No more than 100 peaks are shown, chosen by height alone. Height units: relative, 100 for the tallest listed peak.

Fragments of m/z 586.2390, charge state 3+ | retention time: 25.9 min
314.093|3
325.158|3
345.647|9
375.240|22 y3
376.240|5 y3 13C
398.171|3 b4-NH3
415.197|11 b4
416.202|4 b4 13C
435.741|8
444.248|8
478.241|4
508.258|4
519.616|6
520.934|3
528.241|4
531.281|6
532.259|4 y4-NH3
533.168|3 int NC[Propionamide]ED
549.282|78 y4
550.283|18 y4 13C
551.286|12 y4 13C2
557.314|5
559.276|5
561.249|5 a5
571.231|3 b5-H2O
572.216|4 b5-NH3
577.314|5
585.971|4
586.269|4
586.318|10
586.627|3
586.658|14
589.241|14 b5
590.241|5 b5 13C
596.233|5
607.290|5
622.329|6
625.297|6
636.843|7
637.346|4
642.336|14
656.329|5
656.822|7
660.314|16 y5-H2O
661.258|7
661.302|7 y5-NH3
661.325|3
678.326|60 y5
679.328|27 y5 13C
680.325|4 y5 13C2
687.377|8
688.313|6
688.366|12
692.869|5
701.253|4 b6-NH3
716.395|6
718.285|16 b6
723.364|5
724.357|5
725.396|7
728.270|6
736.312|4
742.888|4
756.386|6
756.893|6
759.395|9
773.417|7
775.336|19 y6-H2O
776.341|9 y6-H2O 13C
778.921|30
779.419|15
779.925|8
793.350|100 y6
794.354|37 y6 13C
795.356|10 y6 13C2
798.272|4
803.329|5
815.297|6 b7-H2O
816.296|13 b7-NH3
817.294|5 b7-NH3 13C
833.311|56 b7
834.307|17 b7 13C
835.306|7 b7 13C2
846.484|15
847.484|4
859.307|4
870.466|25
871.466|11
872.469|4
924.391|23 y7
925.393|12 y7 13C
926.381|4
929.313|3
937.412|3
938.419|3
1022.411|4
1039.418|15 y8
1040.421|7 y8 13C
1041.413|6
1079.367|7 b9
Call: DGKNC[Propionamide]EDMDEC[Propionamide]SIR (prob. 99%)
Modified residues: propionamide on C5 and propionamide on C11 | Formula: C66H109N21O29S3 | Precursor mass error: +5.1 ppm | Explained intensity: 61% | Bonds covered: 8 of 13 | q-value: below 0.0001 | Protein match: Fibrillin-1 (FBN1, P35555) | Position in protein: 566-579 | Species: Homo sapiens | Measured neutral mass: 1755.695 Da | Order taken from the database: D1-N4, S12-R14

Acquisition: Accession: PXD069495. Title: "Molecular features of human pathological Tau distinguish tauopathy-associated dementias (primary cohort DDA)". Organism of origin: Homo sapiens. Experimental condition: material: cerebral cortex; clinical group: Alzheimer disease; extract: sarkosyl-insoluble fraction. enzyme=trypsin. Data acquired on timsTOF Pro.